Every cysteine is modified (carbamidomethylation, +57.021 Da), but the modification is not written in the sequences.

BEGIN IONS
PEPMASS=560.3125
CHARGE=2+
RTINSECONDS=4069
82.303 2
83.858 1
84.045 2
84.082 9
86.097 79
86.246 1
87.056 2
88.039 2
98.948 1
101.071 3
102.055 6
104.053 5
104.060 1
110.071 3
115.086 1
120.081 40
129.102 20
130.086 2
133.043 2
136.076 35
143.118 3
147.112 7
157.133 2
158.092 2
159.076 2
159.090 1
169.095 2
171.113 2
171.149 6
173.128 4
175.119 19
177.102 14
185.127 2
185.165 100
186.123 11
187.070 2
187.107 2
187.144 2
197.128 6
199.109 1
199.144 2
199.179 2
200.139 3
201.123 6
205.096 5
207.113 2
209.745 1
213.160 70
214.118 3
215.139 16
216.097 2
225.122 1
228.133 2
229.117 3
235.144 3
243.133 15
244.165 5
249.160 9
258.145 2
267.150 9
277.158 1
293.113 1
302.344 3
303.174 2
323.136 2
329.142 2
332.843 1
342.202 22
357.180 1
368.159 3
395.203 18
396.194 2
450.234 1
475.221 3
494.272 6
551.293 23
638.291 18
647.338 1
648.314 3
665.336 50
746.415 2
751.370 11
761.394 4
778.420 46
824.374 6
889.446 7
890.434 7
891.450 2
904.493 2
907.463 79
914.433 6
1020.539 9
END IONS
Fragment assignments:
175.12 y(1)
395.20 y(3)
494.27 y(4)
551.29 y(5)
665.34 y(6)
778.42 y(7)
907.46 y(8)
1020.54 y(9)
213.16 b(2)
342.20 b(3)
158.09 y(1)-NH3
648.31 y(6)-NH3
761.39 y(7)-NH3
889.45 y(8)-H2O
890.43 y(8)-NH3
185.17 a(2)
200.14 int IN-CO
214.12 int GVG
215.14 int LE-CO
225.12 int LE-H2O
228.13 int IN
243.13 int LE
84.05 immonium E-H2O
86.10 immonium L/I
87.06 immonium N
102.06 immonium E
136.08 immonium Y
Sequence: VLEINGVGYR
Confidence: 0.99
Modifications: none
Formula: C50H82N14O15
Bonds covered: 8 of 9
Precursor neutral mass: 1118.610 Da

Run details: The sample was digested using trypsin.